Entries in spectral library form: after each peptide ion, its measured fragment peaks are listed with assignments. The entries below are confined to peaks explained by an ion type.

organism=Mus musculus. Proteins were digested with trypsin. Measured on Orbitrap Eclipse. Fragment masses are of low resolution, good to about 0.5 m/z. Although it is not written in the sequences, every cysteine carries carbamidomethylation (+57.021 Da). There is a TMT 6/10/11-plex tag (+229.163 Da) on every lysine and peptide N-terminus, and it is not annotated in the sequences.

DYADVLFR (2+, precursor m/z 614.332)
305.20: 216 "y2-17"
322.20: 66 "y2"
345.27: 223 "b1"
418.20: 74 "y3-17"
435.31: 52 "y3"
480.35: 71 "a2"
508.29: 74 "b2"
517.23: 62 "y4-17"
534.39: 712 "y4"
535.33: 35 "y4 M+1"
579.30: 104 "b3"
649.29: 95 "y5"
694.28: 1000 "b4"
720.47: 79 "y6"
793.43: 632 "b5"
878.50: 53 "a6"
883.46: 328 "y7"
906.50: 353 "b6"
907.42: 22 "b6 M+1"
1053.54: 84 "b7"
Conf.: near certain, 99%